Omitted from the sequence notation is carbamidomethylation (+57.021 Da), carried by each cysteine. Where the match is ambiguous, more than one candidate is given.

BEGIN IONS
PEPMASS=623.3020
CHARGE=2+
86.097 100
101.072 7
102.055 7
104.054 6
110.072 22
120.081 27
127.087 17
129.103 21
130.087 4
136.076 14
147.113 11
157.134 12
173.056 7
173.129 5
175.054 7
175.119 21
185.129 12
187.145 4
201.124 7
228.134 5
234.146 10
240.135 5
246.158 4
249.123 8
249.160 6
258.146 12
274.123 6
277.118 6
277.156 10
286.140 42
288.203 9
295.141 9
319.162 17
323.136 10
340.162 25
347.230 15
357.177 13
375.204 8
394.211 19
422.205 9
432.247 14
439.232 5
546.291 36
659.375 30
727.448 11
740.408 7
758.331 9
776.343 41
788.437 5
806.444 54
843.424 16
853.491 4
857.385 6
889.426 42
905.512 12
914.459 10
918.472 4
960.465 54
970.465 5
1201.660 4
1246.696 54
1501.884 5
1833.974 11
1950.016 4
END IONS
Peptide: DGLALS(fo)DEEIR (confidence 0.90)
Chemical formula: C51H84N14O22; Precursor error: +0.8 ppm; Intensity explained: 39%; Protein: Thymidine phosphorylase (deoA, A0A7H8UCJ4); Position in protein: 13-23
Explained peaks:
- y1, 175.119
- y2, 288.203
- y4, 546.291
- y6, 776.343
- y7, 889.426
- y8, 960.465
- b2, 173.056
- b3, 286.140
- b4, 357.177
- y6-H2O, 758.331
- a3, 258.146
- immonium L/I, 86.097
- immonium E, 102.055

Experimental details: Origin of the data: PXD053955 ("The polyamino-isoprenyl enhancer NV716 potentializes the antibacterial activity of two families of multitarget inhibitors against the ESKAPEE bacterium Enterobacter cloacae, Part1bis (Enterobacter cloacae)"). Derived from Enterobacter cloacae. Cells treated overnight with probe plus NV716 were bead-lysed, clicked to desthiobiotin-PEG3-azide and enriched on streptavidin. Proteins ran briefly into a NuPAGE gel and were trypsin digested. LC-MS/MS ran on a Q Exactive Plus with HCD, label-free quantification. Experimental condition: strain: ATCC 23355; material: cell lysate; extract: streptavidin enrichment of click-labelled proteins. Digestion protease: trypsin. Source instrument: Q Exactive Plus. Fragments with a clear isotope pattern were recalculated as singly charged ions.